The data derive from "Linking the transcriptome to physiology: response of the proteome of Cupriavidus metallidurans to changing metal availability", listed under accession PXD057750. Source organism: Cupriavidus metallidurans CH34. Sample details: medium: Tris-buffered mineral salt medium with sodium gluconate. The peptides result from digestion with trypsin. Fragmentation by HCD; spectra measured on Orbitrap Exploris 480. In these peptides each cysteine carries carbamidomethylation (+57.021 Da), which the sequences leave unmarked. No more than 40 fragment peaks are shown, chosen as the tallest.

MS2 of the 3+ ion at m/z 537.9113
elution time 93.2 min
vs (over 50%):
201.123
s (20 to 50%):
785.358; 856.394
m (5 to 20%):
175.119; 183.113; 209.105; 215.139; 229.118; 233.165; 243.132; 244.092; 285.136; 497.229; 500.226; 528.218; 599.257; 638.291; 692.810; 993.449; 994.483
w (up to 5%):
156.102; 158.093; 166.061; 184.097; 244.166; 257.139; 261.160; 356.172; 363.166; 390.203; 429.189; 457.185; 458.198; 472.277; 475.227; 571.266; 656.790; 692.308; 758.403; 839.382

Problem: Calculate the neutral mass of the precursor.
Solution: First m/z − 1.00728, then × 3: 1610.712 Da.

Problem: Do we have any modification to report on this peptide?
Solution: No, there is none to report.

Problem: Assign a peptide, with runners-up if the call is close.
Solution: DLAGDFHAFYNADR (99%)

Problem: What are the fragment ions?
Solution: 158.093 = y1-NH3, 175.119 = y1, 201.123 = a2, 209.105 = internal HA, 229.118 = b2, 244.092 = internal AGD, 257.139 = internal FH-CO, 285.136 = internal FH, 356.172 = internal FHA, 457.185 = internal GDFH, 458.198 = y4-NH3, 475.227 = y4, 497.229 = y8++, 638.291 = y5, 656.790 = y11++, 692.308 = y12++, 692.810 = y12++ isotope, 785.358 = y6, 856.394 = y7, 993.449 = y8